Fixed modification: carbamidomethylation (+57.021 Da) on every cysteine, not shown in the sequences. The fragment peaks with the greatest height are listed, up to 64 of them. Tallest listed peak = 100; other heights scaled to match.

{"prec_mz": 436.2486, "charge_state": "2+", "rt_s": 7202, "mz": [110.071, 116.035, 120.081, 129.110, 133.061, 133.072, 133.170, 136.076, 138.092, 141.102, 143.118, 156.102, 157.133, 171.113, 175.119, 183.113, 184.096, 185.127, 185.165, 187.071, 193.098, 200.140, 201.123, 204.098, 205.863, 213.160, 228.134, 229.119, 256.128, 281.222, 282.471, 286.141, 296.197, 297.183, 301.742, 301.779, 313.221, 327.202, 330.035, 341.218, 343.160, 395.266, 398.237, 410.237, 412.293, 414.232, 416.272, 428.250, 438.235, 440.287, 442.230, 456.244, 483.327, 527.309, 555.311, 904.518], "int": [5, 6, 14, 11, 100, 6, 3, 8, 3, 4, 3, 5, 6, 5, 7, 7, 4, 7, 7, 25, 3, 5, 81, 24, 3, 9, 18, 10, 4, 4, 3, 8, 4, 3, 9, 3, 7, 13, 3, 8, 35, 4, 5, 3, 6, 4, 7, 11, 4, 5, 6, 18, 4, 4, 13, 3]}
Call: DLGGIVLAN (near certain)
Elemental formula: C38H66N10O13 | Explained intensity: 71% | Bonds covered: 7 of 8 | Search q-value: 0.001 | Protein: Aconitate hydratase, mitochondrial (ACO2, Q99798) | Location: 438-446 | Species: Homo sapiens
Fragment matches:
y1-NH3	116.035
y1	133.061
int(LG-CO)	143.118
int(LA-CO)	157.133
int(LG)	171.113
int(LA)	185.127
int(IV-CO)	185.165
y2-NH3	187.071
a2	201.123
y2	204.098
int(IV)	213.160
int(LGG)	228.134
b2	229.119
b3	286.141
int(GGIV)	327.202
int(LGGI)	341.218
b4	343.160
y4-H2O	398.237
a5	428.250
b5-H2O	438.235
b5	456.244
b6	555.311

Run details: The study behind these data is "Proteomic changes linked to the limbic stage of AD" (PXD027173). The sample was prepared from Homo sapiens. Sample details: material: brain tissue, entorhinal cortex; clinical group: Alzheimer's disease (Braak stage III-IV); extract: NAS-d3 chemical acetylation, unenriched peptides (global proteome and acetylome). Proteins were cut into peptides with trypsin. For these measurements the instrument was Q Exactive HF and fragmentation was done by HCD.